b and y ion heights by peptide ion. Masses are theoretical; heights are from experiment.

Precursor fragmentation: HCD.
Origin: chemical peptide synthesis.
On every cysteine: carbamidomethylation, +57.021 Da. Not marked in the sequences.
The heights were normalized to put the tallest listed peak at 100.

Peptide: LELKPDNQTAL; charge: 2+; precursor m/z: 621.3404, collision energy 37
{132.102, 24} [y1]; {203.139, 25} [y2]; {243.134, 100} [b2]; {304.187, 2} [y3]; {356.218, 13} [b3];
{405.721, 5} [b7^2]; {469.751, 4} [b8^2]; {484.313, 3} [b4]; {758.368, 6} [y7]; {810.436, 14} [b7];
{886.463, 4} [y8]; {938.494, 9} [b8]; {999.547, 3} [y9]; {1039.542, 2} [b9]

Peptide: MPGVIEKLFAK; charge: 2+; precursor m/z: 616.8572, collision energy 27
{147.113, 6} [y1]; {218.150, 6} [y2]; {229.101, 7} [b2]; {286.122, 6} [b3]; {365.218, 4} [y3];
{385.190, 13} [b4]; {424.766, 1} [y7^2]; {474.300, 1} [y8^2]; {478.302, 3} [y4]; {498.274, 4} [b5];
{502.811, 11} [y9^2]; {543.804, 2} [b10^2]; {551.337, 100} [y10^2]; {606.397, 5} [y5]; {627.317, 3} [b6];
{735.440, 9} [y6]; {755.412, 1} [b7]; {848.524, 26} [y7]; {868.496, 2} [b8]; {947.592, 4} [y8];
{1004.614, 18} [y9]; {1015.565, 4} [b9]; {1086.602, 5} [b10]; {1101.667, 15} [y10]

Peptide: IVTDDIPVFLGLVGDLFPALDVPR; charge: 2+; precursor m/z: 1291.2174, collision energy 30
{175.119, 9} [y1]; {213.160, 22} [b2]; {272.172, 38} [y2]; {314.207, 10} [b3]; {371.240, 68} [y3];
{486.267, 16} [y4]; {544.261, 74} [b5]; {657.345, 24} [b6]; {670.388, 5} [y6]; {754.398, 5} [b7];
{767.441, 100} [y7]; {853.467, 5} [b8]; {914.509, 37} [y8]; {914.522, 37} [y17^2]; {963.048, 4} [y18^2];
{1000.535, 12} [b9]; {1027.594, 44} [y9]; {1113.619, 4} [b10]; {1142.620, 16} [y10]; {1170.641, 7} [b11];
{1199.642, 83} [y11]; {1283.725, 1} [b12]; {1298.710, 45} [y12]; {1411.794, 14} [y13]; {1468.816, 65} [y14];
{1554.841, 1} [b15]; {1581.900, 18} [y15]; {1728.968, 14} [y16]; {1828.037, 2} [y17]; {1925.089, 27} [y18]

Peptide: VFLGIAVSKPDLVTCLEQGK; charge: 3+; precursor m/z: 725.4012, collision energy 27
{147.113, 6} [y1]; {204.134, 8} [y2]; {247.144, 85} [b2]; {332.193, 8} [y3]; {360.228, 21} [b3];
{417.250, 21} [b4]; {418.203, 8} [y7^2]; {461.235, 9} [y4]; {467.737, 3} [y8^2]; {530.334, 11} [b5];
{574.320, 6} [y5]; {601.371, 10} [b6]; {630.319, 12} [y11^2]; {694.366, 10} [y12^2]; {700.439, 3} [b7];
{734.350, 12} [y6]; {737.882, 26} [y13^2]; {787.416, 34} [y14^2]; {822.935, 100} [y15^2]; {835.398, 33} [y7];
{879.477, 20} [y16^2]; {907.988, 100} [y17^2]; {934.466, 9} [y8]; {964.530, 89} [y18^2]; {1038.064, 11} [y19^2];
{1047.550, 5} [y9]; {1240.730, 4} [b12]; {1259.630, 38} [y11]; {1474.757, 5} [y13]